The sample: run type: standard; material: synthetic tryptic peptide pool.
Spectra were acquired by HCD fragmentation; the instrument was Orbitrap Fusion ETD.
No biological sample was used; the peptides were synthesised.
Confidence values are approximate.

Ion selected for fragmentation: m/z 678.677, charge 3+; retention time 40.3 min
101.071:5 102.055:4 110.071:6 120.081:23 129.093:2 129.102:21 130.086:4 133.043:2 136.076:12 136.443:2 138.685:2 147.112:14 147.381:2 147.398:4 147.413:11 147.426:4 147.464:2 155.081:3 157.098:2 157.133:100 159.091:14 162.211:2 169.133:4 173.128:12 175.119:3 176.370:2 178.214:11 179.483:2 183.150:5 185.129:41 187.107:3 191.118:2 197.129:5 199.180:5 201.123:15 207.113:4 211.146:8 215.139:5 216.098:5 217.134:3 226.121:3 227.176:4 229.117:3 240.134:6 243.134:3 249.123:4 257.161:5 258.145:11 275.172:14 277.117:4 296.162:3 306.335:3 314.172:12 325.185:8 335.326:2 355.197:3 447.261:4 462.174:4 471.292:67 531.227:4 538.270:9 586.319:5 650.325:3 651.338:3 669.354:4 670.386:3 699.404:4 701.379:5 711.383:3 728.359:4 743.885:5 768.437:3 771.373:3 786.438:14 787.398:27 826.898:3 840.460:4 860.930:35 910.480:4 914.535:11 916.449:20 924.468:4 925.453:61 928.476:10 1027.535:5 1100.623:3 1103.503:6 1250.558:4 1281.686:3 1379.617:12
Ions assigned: 147.112 is y1 +K, 275.172 is y2 +Q, 471.292 is y4 +PV, 586.319 is y5 +D, 699.404 is y6 +L, 786.438 is y7 +S, 914.535 is y8 +K, 743.885 is y12++, 787.398 is y13++ +S, 860.930 is y14++ +F, 925.453 is y15++ +E, 185.129 is b2 +AI, 314.172 is b3 +E, 129.102 is y1-H2O, 130.086 is y1-NH3, 257.161 is y2-H2O, 258.145 is y2-NH3, 916.449 is y15-H2O++, 296.162 is b3-H2O, 157.133 is a2, 169.133 is internal PV-CO, 173.128 is internal SL-CO, 197.129 is internal PV, 201.123 is internal SL, 215.139 is internal IE-CO, 216.098 is internal SQ, 229.117 is internal LD, 243.134 is internal IE, 249.123 is internal EF-CO, 277.117 is internal EF, 325.185 is internal PVQ, 101.071 is immonium Q, 102.055 is immonium E, 120.081 is immonium F, 159.091 is immonium W
Proposed sequence: AIEFSQEEWKSLDPVQK
Match probability: 0.99
Modified residues: none | Calculated mass: 2033.0106 Da | Cleavages seen: 11 of 16 | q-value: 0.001 | Observed mass: 2033.009 Da | Specificity: one end was not made by the enzyme